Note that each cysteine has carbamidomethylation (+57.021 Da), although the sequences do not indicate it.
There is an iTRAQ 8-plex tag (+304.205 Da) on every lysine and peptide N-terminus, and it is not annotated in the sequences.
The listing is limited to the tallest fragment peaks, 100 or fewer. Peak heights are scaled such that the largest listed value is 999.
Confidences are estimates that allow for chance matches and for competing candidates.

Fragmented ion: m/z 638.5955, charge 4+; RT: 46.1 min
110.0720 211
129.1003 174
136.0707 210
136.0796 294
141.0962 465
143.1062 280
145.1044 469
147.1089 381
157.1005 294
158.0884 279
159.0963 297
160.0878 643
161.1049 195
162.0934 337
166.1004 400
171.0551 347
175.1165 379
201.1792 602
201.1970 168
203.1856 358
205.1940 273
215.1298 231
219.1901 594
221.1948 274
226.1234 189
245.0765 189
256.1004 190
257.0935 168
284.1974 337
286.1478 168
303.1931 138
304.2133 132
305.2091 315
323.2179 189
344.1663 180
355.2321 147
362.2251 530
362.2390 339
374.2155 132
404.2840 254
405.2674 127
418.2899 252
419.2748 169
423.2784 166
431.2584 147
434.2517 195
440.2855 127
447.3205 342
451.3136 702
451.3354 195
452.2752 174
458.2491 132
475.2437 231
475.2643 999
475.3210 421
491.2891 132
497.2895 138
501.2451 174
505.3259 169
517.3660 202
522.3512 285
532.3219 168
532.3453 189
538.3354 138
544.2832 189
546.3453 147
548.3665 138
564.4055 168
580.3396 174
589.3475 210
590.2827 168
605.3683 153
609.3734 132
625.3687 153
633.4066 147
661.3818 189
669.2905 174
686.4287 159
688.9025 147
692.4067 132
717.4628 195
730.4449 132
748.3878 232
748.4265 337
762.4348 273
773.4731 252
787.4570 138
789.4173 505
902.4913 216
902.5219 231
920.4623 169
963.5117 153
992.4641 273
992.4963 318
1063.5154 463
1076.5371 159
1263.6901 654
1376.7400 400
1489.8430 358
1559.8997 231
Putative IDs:
  GLGTDEDAIIGILAYRNTAQR | 90%
Molecular formula: C103[13C]7H183N32[15N]O36 | Precursor mass error: -7.0 ppm | Explained intensity: 17% | Cleavages seen: 9 of 20 | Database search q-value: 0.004 | Organism: Mus musculus | Stretches of unproven order: T4-D5, E6-D7, I9-N17, A19-Q20
Labelled peaks:
475.2643,y(4)
1063.5154,b(8)
475.3210,b(2)
175.1165,y(1)
447.3205,a(2)
362.2390,b(1)
748.4265,b(5)
992.4963,b(7)
1559.8997,y(14)
902.4913,y(16)²⁺
532.3453,b(3)
286.1478,y(2)-NH3
374.2155,y(3)

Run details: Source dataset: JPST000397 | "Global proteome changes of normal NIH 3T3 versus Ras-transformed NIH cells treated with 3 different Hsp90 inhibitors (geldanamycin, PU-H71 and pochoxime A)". The sample was obtained from Mus musculus. Experimental condition: material: cultured fibroblast cells; time: 24 h treatment; medium: DMEM with 10% fetal bovine serum; mixed in run: normal NIH-3T3 and Ras-transformed NIH-3T3 cells treated with vehicle (DMSO), geldanamycin, PU-H71 or pochoxime A. Enzyme used for proteolysis: trypsin. Instrument: TripleTOF 5600.